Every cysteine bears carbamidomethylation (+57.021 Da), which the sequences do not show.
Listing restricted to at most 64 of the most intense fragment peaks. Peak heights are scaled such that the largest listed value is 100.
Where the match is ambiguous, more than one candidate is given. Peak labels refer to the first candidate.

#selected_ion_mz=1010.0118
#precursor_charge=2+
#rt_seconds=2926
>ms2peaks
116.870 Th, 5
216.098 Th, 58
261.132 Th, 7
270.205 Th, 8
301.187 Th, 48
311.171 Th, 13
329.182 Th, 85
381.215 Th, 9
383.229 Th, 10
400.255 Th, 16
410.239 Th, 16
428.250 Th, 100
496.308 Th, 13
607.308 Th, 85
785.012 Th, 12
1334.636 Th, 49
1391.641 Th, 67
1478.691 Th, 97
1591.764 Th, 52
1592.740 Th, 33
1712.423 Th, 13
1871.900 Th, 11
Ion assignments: 216.098 b3 | 301.187 a4 | 311.171 b4-H2O | 329.182 b4 | 381.215 y3 | 400.255 a5 | 410.239 b5-H2O | 428.250 b5 | 607.308 y5 | 1334.636 y11 | 1391.641 y12 | 1478.691 y13 | 1591.764 y14
Candidate peptides:
  TGGLVISGPMLQ[Deamidated]QEPESFK	45%
  TGGLVISGPMLQQ[Deamidated]EPESFK	45%
Source protein: StAR-related lipid transfer protein 13 (STARD13, Q9Y3M8)
Residues: 281-299
Precursor neutral mass: 2018.009 Da

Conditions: The sample is from Homo sapiens. The digestion used trypsin. The experiment used HCD for fragmentation.